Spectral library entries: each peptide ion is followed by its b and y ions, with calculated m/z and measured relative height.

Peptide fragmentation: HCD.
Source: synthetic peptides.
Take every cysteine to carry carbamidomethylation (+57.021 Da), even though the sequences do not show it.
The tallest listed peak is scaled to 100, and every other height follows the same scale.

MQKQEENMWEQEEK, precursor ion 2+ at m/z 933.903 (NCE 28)
260.106(53) (b2)
276.155(18) (y2)
388.201(12) (b3)
405.198(12) (y3)
516.260(29) (b4)
533.257(24) (y4)
662.299(18) (y5)
774.345(18) (b6)
796.329(6) (b12++)
804.354(100) (y12++)
848.378(29) (y6)
868.383(6) (y13++)
979.419(18) (y7)
1093.462(24) (y8)
1205.508(12) (b9)
1222.505(24) (y9)
1351.547(35) (y10)
1462.609(18) (b11)
1479.606(29) (y11)

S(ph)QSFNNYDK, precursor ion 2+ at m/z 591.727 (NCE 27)
147.113(36) (y1)
262.140(36) (y2)
296.064(19) (b2)
383.096(9) (b3)
425.203(20) (y3)
539.246(28) (y4)
653.289(52) (y5)
800.357(79) (y6)
887.389(100) (y7)
921.314(10) (b7)

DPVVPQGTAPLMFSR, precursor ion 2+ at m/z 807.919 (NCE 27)
213.087(4) (b2)
312.155(48) (b3)
409.219(1) (y3)
411.224(20) (b4)
602.811(37) (y11++)
652.345(6) (y12++)
750.397(6) (y6)
821.434(2) (y7)
922.482(2) (y8)
979.503(9) (y9)
1107.562(3) (y10)
1204.614(100) (y11)
1303.683(5) (y12)

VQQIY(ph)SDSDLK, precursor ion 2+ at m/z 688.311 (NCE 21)
147.113(9) (y1)
228.134(100) (b2)
260.197(16) (y2)
356.193(47) (b3)
462.256(9) (y4)
469.277(20) (b4)
510.718(3) (y8++)
574.747(76) (y9++)
638.776(40) (y10++)
664.315(16) (y6)
712.307(4) (b5)
907.344(62) (y7)
914.366(4) (b7)
1020.429(63) (y8)
1116.425(11) (b9)
1148.487(70) (y9)

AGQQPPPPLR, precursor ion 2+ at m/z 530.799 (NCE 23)
129.066(2) (b2)
257.124(23) (b3)
290.184(3) (y5++)
338.711(10) (y6++)
385.183(36) (b4)
385.256(1) (y3)
402.740(3) (y7++)
466.769(3) (y8++)
482.236(5) (b5)
482.309(4) (y4)
579.361(13) (y5)
676.414(100) (y6)
804.473(7) (y7)

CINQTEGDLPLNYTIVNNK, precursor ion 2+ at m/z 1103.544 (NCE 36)
147.113(21) (y1)
261.156(47) (y2)
274.122(88) (b2)
375.199(90) (y3)
388.165(70) (b3)
474.267(100) (y4)
516.224(30) (b4)
587.351(51) (y5)
617.271(13) (b5)
688.399(46) (y6)
702.380(25) (y12++)
851.462(32) (y7)
918.362(5) (b8)
965.505(24) (y8)
1031.446(5) (b9)
1175.642(85) (y10)
1288.726(23) (y11)
1460.774(18) (y13)

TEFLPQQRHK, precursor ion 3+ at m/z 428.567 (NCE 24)
147.113(2) (y1)
231.098(25) (b2)
378.166(3) (b3)
397.225(51) (y6++)
453.767(14) (y7++)
527.301(100) (y8++)
568.331(2) (y4)
591.823(18) (y9++)
696.390(1) (y5)
793.443(16) (y6)

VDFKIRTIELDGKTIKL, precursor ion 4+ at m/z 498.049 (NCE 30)
132.102(28) (y1)
187.144(3) (y3++)
215.103(32) (b2)
237.668(2) (y4++)
260.197(24) (y2)
301.715(2) (y5++)
330.226(96) (y6++)
362.171(3) (b3)
373.281(5) (y3)
387.740(3) (y7++)
444.282(7) (y8++)
462.949(2) (y12+++)
474.329(27) (y4)
487.295(7) (b8++)
490.266(3) (b4)
500.643(14) (y13+++)
505.956(1) (b13+++)
508.803(2) (y9++)
539.638(2) (b14+++)
543.342(20) (y14+++)
551.816(13) (b9++)
577.333(4) (b15+++)
592.365(82) (y15+++)
603.350(3) (b5)
608.358(6) (b10++)
615.869(1) (y11++)
620.031(23) (b16+++)
630.707(100) (y16+++)
659.445(7) (y6)
665.872(61) (b11++)
693.919(7) (y12++)
750.461(17) (y13++)
758.430(11) (b13++)
774.472(9) (y7)
808.954(5) (b14++)
814.509(11) (y14++)
865.496(2) (b15++)
887.556(4) (y8)
1016.599(3) (y9)
1102.625(2) (b9)

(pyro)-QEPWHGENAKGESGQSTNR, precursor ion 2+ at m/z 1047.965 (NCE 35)
175.119(49) (y1)
241.082(4) (b2)
289.162(6) (y2)
338.135(21) (b3)
390.210(7) (y3)
468.212(3) (y9++)
477.242(15) (y4)
524.214(6) (b4)
605.300(4) (y5)
609.270(1) (b11++)
624.800(1) (y12++)
661.273(49) (b5)
662.322(14) (y6)
689.321(2) (y13++)
717.832(13) (y14++)
718.294(24) (b6)
749.354(36) (y7)
786.362(78) (y15++)
847.337(20) (b7)
878.396(12) (y8)
879.401(7) (y16++)
927.927(38) (y17++)
935.418(76) (y9)
960.909(1) (b18++)
961.380(21) (b8)
992.449(11) (y18++)
1032.417(15) (b9)
1063.513(34) (y10)
1134.550(23) (y11)
1160.512(12) (b10)
1248.593(29) (y12)
1346.576(6) (b12)
1377.635(16) (y13)
1433.608(5) (b13)
1434.657(100) (y14)
1571.716(15) (y15)
1618.688(2) (b15)
1757.795(3) (y16)
1920.811(2) (b18)